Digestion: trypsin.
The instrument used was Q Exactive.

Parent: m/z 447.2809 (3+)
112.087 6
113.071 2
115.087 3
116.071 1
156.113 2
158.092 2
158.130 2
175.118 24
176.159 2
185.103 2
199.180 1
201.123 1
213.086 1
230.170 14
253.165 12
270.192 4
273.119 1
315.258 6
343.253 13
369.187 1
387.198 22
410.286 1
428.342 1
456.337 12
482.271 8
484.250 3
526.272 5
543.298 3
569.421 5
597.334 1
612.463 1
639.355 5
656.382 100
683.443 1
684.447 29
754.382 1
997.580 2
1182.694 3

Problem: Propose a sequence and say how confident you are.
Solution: {"[TMT6plex]-ILLDIRPDR": "secure, 99%"}

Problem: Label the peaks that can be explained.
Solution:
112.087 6 immonium R-NH3
113.071 2 ?
115.087 3 ?
116.071 1 ?
156.113 2 ?
158.092 2 y1-NH3
158.130 2 ?
175.118 24 y1
176.159 2 ?
185.103 2 ?
199.180 1 ?
201.123 1 ?
213.086 1 internal-PD
230.170 14 intact tag
253.165 12 ?
270.192 4 internal-IR
273.119 1 y2-NH3
315.258 6 a1
343.253 13 b1
369.187 1 y3-H2O
387.198 22 y3
410.286 1 ?
428.342 1 a2
456.337 12 b2
482.271 8 internal-DIRP
484.250 3 ?
526.272 5 y4-NH3
543.298 3 y4
569.421 5 b3
597.334 1 ?
612.463 1 ?
639.355 5 y5-NH3
656.382 100 y5
683.443 1 ?
684.447 29 b4
754.382 1 y6-NH3
997.580 2 y8
1182.694 3 ?

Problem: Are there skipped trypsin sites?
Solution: Zero missed sites.

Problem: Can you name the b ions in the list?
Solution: b1, b2, b3 and b4.

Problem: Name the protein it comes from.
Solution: RNA helicase (NEMVEDRAFT_v1g21616, A7S9G4), residues 206 to 214.